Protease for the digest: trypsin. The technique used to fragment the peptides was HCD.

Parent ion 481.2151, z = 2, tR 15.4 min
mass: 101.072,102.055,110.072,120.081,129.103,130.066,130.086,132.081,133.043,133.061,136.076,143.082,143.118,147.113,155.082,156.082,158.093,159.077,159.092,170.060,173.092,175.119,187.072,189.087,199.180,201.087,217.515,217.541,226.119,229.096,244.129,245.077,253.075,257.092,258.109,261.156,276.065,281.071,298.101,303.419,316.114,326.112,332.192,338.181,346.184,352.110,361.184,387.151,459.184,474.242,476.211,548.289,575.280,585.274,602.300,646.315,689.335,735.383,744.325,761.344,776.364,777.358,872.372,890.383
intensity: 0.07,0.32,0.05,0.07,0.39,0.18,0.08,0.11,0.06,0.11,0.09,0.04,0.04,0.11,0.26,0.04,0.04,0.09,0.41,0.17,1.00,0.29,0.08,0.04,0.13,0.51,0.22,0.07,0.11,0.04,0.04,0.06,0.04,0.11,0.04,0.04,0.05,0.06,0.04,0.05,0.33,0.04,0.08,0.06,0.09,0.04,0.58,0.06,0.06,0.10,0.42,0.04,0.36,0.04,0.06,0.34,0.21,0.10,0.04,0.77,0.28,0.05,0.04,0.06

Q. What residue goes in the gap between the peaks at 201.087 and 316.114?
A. That is a gap of 115.027, so it matches aspartate (D) (residue mass 115.027).

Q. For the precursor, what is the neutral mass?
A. The calculation (m/z − 1.00728) × 2 returns 960.416 Da.

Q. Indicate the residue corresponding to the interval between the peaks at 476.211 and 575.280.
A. The step is 99.069; valine (V) has residue mass 99.068 and matches it.

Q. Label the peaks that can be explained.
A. 175.119 is y(1), 361.184 is y(3), 476.211 is y(4), 575.280 is y(5), 646.315 is y(6), 761.344 is y(7), 890.383 is y(8), 201.087 is b(2), 316.114 is b(3), 387.151 is b(4), 158.093 is y(1)-NH3, 459.184 is y(4)-NH3, 872.372 is y(8)-H2O, 298.101 is b(3)-H2O, 173.092 is a(2), 159.077 is internal DA-CO, 187.072 is internal DA, 245.077 is internal ED, 102.055 is immonium E

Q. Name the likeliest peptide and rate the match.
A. AEDAVDGER
Assignment confidence: 99%
Other possibilities: none close

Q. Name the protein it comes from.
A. Complement C3 (C3, P01027, Mus musculus), residues 991 to 999.

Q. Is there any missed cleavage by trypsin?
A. Zero.

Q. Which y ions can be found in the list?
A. y1, y3, y4, y5, y6, y7 and y8.

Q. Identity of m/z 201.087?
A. m/z 201.087 represents b(2), namely the first 2 residues (AE), charge 1+.